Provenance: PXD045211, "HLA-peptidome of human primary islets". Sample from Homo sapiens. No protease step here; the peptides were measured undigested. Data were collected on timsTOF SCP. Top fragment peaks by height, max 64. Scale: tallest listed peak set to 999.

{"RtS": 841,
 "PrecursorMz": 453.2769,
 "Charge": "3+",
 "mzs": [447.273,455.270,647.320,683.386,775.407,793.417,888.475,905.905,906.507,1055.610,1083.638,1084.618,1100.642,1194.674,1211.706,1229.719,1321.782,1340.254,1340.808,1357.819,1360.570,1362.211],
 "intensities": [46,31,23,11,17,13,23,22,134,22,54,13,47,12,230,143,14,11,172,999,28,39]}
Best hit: RLQGVERIMKK (probable)
PTMs: none
Theoretical neutral mass: 1356.8024 Da
Error: +4.8 ppm
Matched intensity: 67%
Bond coverage: 4 of 10
Residues the ladder does not order: R1-G4, V5-E6, R7-M9
Marked peaks: p-H2O³⁺ at 447.273, b4 at 455.270, b6 at 683.386, a9 at 1055.610, b9 at 1083.638, b10-NH3 at 1194.674, b10 at 1211.706, p at 1357.819